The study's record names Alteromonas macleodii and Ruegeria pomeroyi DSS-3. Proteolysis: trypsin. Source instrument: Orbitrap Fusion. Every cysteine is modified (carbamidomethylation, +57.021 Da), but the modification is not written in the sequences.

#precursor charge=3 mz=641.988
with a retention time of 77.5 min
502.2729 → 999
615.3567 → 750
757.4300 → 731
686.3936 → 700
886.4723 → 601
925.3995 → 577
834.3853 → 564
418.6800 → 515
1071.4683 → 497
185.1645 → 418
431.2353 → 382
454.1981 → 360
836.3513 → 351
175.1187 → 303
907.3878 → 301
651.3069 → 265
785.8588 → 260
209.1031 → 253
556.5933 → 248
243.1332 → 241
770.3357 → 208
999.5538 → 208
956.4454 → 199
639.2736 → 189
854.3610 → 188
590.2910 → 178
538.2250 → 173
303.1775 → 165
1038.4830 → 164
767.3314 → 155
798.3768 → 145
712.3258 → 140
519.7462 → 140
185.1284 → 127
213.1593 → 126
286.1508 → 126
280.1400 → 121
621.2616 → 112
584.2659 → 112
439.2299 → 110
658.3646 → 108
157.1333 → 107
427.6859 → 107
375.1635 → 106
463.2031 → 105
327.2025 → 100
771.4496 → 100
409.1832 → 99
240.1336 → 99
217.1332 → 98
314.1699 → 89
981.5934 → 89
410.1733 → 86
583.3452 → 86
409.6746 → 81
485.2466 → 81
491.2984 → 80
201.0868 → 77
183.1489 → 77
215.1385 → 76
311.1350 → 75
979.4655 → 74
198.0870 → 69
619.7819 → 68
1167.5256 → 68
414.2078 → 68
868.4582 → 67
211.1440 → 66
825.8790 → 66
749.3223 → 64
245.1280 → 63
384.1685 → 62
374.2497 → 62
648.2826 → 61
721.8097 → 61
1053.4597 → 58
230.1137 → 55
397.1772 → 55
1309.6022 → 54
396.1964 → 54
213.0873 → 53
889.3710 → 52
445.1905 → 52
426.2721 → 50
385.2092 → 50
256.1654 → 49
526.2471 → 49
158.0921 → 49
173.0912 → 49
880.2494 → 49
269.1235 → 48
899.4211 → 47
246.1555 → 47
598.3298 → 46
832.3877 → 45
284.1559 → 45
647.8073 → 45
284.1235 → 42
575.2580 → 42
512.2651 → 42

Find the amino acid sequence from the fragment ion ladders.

Charge 3+ and m/z 641.988 put the neutral mass of the precursor at 1922.942 Da.

The y series is read from the C-terminus and starts from water plus a proton (19.018):
y1 175.1187: +156.1009 = R
y2 303.1775: +128.0588 = Q
y3 431.2353: +128.0578 = Q
y4 502.2729: +71.0376 = A
y5 615.3567: +113.0838 = L/I
y6 686.3936: +71.0369 = A
y7 757.4300: +71.0364 = A
y8 886.4723: +129.0423 = E
y9 999.5538: +113.0815 = L/I
From the final y ion to the whole peptide (MH+): 924.40 = a gap, left open

b series from the N-terminal end, starting value H+ (1.007):
b2 209.1031: +208.0958 = a gap that could be A + H
b3 280.1400: +71.0369 = A
b4 409.1832: +129.0432 = E
b5 538.2250: +129.0418 = E
b6 639.2736: +101.0486 = T
b7 767.3314: +128.0578 = Q
b8 854.3610: +87.0296 = S
b9 925.3995: +71.0385 = A
b10 1038.4830: +113.0835 = L/I
b11 1167.5256: +129.0426 = E
b13 1309.6022: +142.0766 = maybe A + A

Result: <gap 208.0958>AEETQSALEAALAQQR, incomplete where a mass is shown. L is written for L/I.

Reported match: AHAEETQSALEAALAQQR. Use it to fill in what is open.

208.0958 Da is AH, whose residues add up to 208.096.
Peptide mass: 1922.945 Da (calculated).

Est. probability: 0.99
Ion assignments: internal-AL-CO at 157.1333 | y1-NH3 at 158.0921 | internal-AE-CO at 173.0912 | y1 at 175.1187 | internal-AL at 185.1284 | internal-AE at 201.0868 | b2 at 209.1031 | internal-LE-CO at 215.1385 | internal-TQ at 230.1137 | internal-LE at 243.1332 | internal-AAL at 256.1654 | b3 at 280.1400 | y2-NH3 at 286.1508 | y2 at 303.1775 | b6-H2O++ at 311.1350 | internal-ALE at 314.1699 | internal-AALA at 327.2025 | b7-H2O++ at 375.1635 | b7++ at 384.1685 | b4 at 409.1832 | y3-NH3 at 414.2078 | b8-H2O++ at 418.6800 | b8++ at 427.6859 | y3 at 431.2353 | b9-H2O++ at 454.1981 | b9++ at 463.2031 | y4-NH3 at 485.2466 | y4 at 502.2729 | b10++ at 519.7462 | b5 at 538.2250 | b11-H2O++ at 575.2580 | b11++ at 584.2659 | y5-NH3 at 598.3298 | y5 at 615.3567 | b12++ at 619.7819 | b6-H2O at 621.2616 | b6 at 639.2736 | y6 at 686.3936 | b7-H2O at 749.3223 | y7 at 757.4300 | b7 at 767.3314 | b8-H2O at 836.3513 | b8 at 854.3610 | y8-H2O at 868.4582 | y8 at 886.4723 | b9-H2O at 907.3878 | b9 at 925.3995 | y9 at 999.5538 | b10 at 1038.4830 | b11 at 1167.5256 | b13 at 1309.6022
Likely interfering peptide: VIDGTFPDYTR/2 at m/z 642.32, with b2 at 213.1593 | b4 at 385.2092 | y3 at 439.2299 | y5 at 651.3069 | y6 at 798.3768 | y7 at 899.4211 | y8 at 956.4454 | y9 at 1071.4683